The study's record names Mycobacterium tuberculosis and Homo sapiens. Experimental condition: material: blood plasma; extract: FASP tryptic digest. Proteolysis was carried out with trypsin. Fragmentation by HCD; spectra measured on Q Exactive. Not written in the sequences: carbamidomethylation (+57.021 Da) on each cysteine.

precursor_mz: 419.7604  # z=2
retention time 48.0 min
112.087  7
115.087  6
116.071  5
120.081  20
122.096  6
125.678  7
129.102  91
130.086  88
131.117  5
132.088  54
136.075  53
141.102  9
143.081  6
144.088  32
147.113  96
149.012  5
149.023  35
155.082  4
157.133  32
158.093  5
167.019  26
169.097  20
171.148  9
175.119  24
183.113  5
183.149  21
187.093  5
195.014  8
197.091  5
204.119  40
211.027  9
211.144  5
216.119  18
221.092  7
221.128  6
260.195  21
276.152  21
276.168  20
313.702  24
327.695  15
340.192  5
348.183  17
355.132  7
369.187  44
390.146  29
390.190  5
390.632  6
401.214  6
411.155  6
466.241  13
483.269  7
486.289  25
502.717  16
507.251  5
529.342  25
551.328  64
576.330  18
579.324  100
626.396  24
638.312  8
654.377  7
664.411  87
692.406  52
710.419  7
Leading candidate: Q[-17.0265]TRPILK - outside chance, 35% / anything else - favoured, 65%
Peak assignments: 579.32 is b5, 147.11 is y1, 129.10 is y1-H2O, 130.09 is y1-NH3, 664.41 is a6, 551.33 is a5, 692.41 is b6, 369.19 is b3, 260.20 is y2, 466.24 is b4, 112.09 is immonium R-NH3